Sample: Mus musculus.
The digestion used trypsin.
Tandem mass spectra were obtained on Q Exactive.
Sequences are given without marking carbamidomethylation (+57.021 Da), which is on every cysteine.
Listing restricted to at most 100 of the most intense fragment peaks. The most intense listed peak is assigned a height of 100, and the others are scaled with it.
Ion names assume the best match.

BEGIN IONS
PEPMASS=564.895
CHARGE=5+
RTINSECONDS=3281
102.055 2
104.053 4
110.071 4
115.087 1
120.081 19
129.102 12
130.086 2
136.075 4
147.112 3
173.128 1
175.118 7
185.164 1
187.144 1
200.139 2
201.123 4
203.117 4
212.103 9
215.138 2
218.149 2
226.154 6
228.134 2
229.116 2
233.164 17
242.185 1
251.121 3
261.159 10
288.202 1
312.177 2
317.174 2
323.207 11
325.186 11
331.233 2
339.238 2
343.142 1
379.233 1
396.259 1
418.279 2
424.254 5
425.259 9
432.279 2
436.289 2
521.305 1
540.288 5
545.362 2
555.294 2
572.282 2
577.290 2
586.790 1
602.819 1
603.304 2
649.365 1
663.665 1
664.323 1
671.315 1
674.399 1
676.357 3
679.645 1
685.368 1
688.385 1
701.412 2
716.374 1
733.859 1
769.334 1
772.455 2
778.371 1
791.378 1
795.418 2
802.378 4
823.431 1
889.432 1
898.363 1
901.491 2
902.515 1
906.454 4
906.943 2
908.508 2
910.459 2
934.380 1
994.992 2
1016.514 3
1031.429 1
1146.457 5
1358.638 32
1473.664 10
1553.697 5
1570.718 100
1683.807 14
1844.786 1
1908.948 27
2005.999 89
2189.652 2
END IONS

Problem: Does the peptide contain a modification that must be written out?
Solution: No.

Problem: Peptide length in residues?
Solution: 24 amino acid residues.

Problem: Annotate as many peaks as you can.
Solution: y1 175.118 | y2 312.177 | y3 425.259 | y4 540.288 | y6 802.378 | y9^2 586.790 | y11 1358.638 | y12 1473.664 | y13 1570.718 | y14 1683.807 | y15^2 906.454 | y16 1908.948 | y17 2005.999 | b2 261.159 | b6 716.374 | b12^2 674.399 | y11-NH3^2 671.315 | y13-NH3 1553.697 | y17-NH3^2 994.992 | a2 233.164 | a6 688.385 | int(NL-CO) 200.139 | int(DI-CO) 201.123 | int(PN) 212.103 | int(PK) 226.154 | int(NL) 228.134 | int(DI) 229.116 | int(KI) 242.185 | int(PPK) 323.207 | int(PNL) 325.186 | int(PKI) 339.238 | int(MPN) 343.142 | int(PNLV) 424.254 | int(PPKI) 436.289 | int(PNLVP) 521.305 | E immonium 102.055 | M immonium 104.053 | H immonium 110.071 | F immonium 120.081

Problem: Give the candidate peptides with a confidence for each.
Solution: LFMPNLVPPKIPDGERVDFDDIHR (confidence 0.99)

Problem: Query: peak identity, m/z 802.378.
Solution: That peak, m/z 802.378, is y6: the last 6 residues (FDDIHR), charge 1+.